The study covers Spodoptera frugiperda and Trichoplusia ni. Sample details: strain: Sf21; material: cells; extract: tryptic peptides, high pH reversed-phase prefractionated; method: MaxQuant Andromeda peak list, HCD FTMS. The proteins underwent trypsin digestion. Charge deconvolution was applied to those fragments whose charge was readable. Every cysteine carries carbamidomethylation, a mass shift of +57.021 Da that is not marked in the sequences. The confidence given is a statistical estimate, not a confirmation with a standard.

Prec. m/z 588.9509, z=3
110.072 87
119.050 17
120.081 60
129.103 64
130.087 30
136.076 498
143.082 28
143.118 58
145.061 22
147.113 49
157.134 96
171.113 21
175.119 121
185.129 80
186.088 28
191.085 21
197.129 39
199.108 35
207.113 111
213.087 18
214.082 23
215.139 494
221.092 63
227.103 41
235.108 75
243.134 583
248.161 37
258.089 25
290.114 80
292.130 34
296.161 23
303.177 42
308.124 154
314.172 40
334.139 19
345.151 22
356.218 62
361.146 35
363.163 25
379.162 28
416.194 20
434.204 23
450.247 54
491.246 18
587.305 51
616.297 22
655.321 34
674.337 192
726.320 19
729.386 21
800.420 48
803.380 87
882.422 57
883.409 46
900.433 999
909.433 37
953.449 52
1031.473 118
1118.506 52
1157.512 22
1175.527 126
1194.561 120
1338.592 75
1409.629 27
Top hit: IEIAYGSMPESHFQR
Est. probability: 0.99
PTMs: none
Chemical formula: C78H117N21O24S
Calculated monoisotopic mass: 1763.8301 Da
Share of listed intensity explained: 83%
Backbone bonds with an ion: 13 of 14
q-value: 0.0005
Observed mass: 1763.831 Da
Order taken from the database: I1-E2
What each peak is:
110.07: immonium H
120.08: immonium F
136.08: immonium Y
145.06: int(GS)
157.13: int(IA-CO)
175.12: y1
185.13: int(IA)
199.11: int(PE-CO)
207.11: int(AY-CO)
215.14: a2
221.09: int(YG)
227.10: int(PE)
235.11: int(AY)
243.13: b2
290.11: int(YGS-H2O)
292.13: int(AYG)
296.16: int(EIA-H2O)
303.18: y2
308.12: int(YGS)
314.17: int(EIA)
356.22: b3
379.16: int(AYGS)
450.25: y3
587.31: y4
674.34: y5
726.32: int(PESHFQ)
803.38: y6
882.42: y7-H2O
883.41: y7-NH3
900.43: y7
1031.47: y8
1118.51: y9
1157.51: y10-H2O
1175.53: y10
1338.59: y11
1409.63: y12